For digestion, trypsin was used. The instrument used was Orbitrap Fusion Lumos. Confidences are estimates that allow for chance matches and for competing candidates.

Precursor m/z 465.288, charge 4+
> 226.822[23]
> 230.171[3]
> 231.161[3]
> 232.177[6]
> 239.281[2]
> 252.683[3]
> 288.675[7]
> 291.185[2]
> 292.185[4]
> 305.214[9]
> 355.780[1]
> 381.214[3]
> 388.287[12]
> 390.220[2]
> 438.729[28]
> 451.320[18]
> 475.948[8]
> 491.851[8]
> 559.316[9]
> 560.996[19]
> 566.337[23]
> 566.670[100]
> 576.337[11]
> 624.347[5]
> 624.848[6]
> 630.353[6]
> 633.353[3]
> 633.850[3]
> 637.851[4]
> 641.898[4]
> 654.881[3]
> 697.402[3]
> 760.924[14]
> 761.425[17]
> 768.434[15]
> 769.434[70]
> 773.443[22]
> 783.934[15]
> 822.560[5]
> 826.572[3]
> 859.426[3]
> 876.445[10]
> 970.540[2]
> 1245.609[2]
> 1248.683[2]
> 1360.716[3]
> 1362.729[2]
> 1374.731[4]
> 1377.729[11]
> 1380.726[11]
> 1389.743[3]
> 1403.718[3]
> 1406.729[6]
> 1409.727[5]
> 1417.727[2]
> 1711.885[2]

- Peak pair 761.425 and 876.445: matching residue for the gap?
  It works out to 115.020, which fits aspartate (D) (residue mass 115.027).

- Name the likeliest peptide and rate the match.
  (+304.21)-RDANDK(+304.21)VK(+304.21)
Certainty: confident, 99%

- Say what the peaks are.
  231.161 (b1++); 288.675 (b2++); 305.214 (whole tag); 381.214 (b4++); 438.729 (b5++); 451.320 (y1); 491.851 (y3++); 559.316 (b2-NH3); 576.337 (b2); 630.353 (b3-NH3); 641.898 (y6++); 654.881 (b6++); 761.425 (b4); 859.426 (b5-NH3); 876.445 (b5)

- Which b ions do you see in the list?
  b1, b2, b4, b5 and b6.